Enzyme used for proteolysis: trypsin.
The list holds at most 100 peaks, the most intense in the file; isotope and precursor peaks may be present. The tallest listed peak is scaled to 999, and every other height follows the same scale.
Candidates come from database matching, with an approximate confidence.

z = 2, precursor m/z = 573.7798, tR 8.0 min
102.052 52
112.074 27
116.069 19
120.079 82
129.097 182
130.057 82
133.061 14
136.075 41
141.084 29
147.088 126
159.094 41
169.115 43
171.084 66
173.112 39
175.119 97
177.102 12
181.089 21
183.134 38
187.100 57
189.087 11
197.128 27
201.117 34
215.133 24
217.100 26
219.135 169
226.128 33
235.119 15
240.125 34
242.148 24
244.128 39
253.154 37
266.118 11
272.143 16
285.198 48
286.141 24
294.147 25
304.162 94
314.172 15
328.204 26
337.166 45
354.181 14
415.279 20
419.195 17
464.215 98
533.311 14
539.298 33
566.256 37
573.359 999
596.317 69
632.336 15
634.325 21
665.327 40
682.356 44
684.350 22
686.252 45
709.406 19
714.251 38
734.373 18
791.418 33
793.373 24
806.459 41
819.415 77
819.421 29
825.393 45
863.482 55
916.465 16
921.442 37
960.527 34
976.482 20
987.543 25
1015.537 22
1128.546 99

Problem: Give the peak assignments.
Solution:
- y1 +R, 175.12
- y2 +E, 304.16
- y3 +D, 419.20
- y4 +F, 566.26
- y5 +V, 665.33
- y6 +Q, 793.37
- y7 +Q, 921.44
- b3 +QPQ, 354.18
- b7-H2O, 825.39
- imm(F), 120.08

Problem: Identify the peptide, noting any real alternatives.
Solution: QPQQVFDER
Confidence: firm, 99%

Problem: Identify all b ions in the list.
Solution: b3.